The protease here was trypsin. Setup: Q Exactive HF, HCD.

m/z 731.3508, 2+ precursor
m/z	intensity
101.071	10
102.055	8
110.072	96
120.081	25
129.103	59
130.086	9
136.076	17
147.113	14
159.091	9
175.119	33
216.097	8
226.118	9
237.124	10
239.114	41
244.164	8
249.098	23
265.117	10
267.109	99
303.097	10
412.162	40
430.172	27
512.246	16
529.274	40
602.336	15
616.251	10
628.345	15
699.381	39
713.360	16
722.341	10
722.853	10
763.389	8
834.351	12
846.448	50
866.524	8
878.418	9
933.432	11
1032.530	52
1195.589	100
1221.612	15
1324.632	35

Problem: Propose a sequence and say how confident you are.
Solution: HEYWFAVPQER
Posterior probability: 0.99
Lower-ranked matches: none close

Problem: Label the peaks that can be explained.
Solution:
| m/z | ion |
|---|---|
| 101.071 | imm(Q) |
| 102.055 | imm(E) |
| 110.072 | imm(H) |
| 120.081 | imm(F) |
| 136.076 | imm(Y) |
| 159.091 | imm(W) |
| 175.119 | y1 |
| 226.118 | int(PQ) |
| 239.114 | a2 |
| 249.098 | b2-H2O |
| 267.109 | b2 |
| 412.162 | b3-H2O |
| 430.172 | b3 |
| 512.246 | y4-NH3 |
| 529.274 | y4 |
| 616.251 | b4 |
| 628.345 | y5 |
| 699.381 | y6 |
| 722.341 | precursor-H2O++ |
| 834.351 | b6 |
| 846.448 | y7 |
| 933.432 | b7 |
| 1032.530 | y8 |
| 1195.589 | y9 |
| 1324.632 | y10 |

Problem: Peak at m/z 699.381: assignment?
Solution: m/z 699.381, ion y6, the last 6 residues (AVPQER), charge 1+.

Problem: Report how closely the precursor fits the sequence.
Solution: Compared with the calculated m/z (731.3491), the error amounts to +2.3 ppm.

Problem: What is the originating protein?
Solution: Oxidation resistance protein 1 (OXR1, Q8N573), residues 589 to 599.

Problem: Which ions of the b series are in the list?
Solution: b2, b3, b4, b6 and b7.